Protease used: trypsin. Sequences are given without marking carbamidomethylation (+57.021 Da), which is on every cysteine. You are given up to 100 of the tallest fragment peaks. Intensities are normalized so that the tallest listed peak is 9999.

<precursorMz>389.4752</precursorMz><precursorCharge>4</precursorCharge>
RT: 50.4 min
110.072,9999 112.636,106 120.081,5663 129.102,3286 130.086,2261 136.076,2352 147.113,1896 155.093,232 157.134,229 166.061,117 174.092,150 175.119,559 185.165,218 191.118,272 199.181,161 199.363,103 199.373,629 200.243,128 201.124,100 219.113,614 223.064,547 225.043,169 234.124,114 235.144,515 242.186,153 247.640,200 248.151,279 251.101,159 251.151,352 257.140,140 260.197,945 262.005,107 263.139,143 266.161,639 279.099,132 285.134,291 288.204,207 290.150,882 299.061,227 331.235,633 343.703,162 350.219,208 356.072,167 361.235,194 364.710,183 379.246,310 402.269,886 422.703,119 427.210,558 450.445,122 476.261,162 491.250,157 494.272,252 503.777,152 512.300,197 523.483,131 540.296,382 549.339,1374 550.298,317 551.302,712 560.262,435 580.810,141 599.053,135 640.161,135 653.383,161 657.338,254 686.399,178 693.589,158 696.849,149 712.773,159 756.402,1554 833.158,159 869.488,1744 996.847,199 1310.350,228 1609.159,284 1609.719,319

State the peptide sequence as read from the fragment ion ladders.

Since the precursor at m/z 389.4752 has charge 4+, its neutral mass is 1553.872 Da.

The y series goes from the C-terminus, and its starting value is water plus a proton (19.018):
y1 147.113: +128.095 = K
y2 260.197: +113.084 = L/I
y3 331.235: +71.038 = A
y4 402.269: +71.034 = A
y5 549.339: +147.070 = F
y6 686.399: +137.060 = H
Going from the last y ion to the whole peptide (MH+): 868.48 = unidentified residues

b ladder from the N-terminus, baseline proton = 1.007:
b2 266.161: +265.154 = perhaps H + K (order unknown)
b3 379.246: +113.085 = L/I
b4 494.272: +115.026 = D
b5 657.338: +163.066 = Y
b6 756.402: +99.064 = V
b7 869.488: +113.086 = L/I

From these steps alone: [265.154 Da]LDYVLHFAALK. I and L are not distinguished.

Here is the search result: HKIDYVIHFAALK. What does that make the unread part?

Gap 265.154 -> HK (265.154)
Calculated mass 1553.872 Da; observed 1553.872 Da.

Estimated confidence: very high
Interpreted peaks: imm(H) 110.072, imm(F) 120.081, y1-18 129.102, y1-17 130.086, imm(Y) 136.076, y1 147.113, int. FA-28 191.118, int. FA 219.113, int. YV-28 235.144, y2-18 242.186, b4^2 247.640, b2-18 248.151, int. DY-28 251.101, int. IH 251.151, int. HF-28 257.140, y2 260.197, int. YV 263.139, b2 266.161, int. DY 279.099, int. HF 285.134, int. FAA 290.150, y3 331.235, y6^2 343.703, int. VIH 350.219, b3-18 361.235, b3 379.246, y4 402.269, int. HFAA 427.210, b4-18 476.261, int. IDYV 491.250, b4 494.272, b8^2 503.777, y5 549.339, b5 657.338, y6 686.399, b6 756.402, b7 869.488